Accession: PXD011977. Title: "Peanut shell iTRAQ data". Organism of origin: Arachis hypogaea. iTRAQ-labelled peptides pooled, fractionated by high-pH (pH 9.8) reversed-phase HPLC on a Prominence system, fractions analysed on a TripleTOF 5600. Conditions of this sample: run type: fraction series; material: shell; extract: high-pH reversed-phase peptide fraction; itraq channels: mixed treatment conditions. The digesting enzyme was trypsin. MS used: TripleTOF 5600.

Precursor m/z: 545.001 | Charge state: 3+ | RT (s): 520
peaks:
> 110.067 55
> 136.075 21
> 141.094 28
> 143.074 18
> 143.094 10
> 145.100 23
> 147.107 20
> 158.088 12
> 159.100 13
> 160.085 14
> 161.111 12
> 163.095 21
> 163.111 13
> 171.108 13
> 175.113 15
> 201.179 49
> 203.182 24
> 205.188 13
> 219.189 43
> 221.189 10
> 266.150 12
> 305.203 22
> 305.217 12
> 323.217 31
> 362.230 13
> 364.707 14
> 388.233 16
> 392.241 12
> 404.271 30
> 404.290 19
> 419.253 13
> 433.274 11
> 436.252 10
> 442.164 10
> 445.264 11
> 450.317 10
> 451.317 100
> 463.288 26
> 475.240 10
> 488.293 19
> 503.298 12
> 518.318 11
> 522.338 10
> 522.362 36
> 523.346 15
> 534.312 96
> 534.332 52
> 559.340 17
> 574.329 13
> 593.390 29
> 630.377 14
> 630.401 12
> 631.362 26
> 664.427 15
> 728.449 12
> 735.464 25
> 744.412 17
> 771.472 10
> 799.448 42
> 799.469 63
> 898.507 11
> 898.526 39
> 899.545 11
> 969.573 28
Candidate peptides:
- (+304.21)-SAAPPAVAAAAK(+304.21) | 0.99
PTMs: an iTRAQ 8-plex tag on the N-terminus and an iTRAQ 8-plex tag on K12
Formula: C59[13C]14H125N19[15N]2O20
Explained intensity: 37%
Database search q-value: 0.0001
Residues whose order the peaks leave open: P5-A6
Marked peaks: 266.15 [int APP], 392.24 [b1], 436.25 [int PPAVA], 445.26 [b2-18], 451.32 [y1], 463.29 [b2], 522.36 [y2], 534.31 [b3], 593.39 [y3], 631.36 [b4], 664.43 [y4], 735.46 [y5], 799.47 [b6], 898.53 [b7], 969.57 [b8]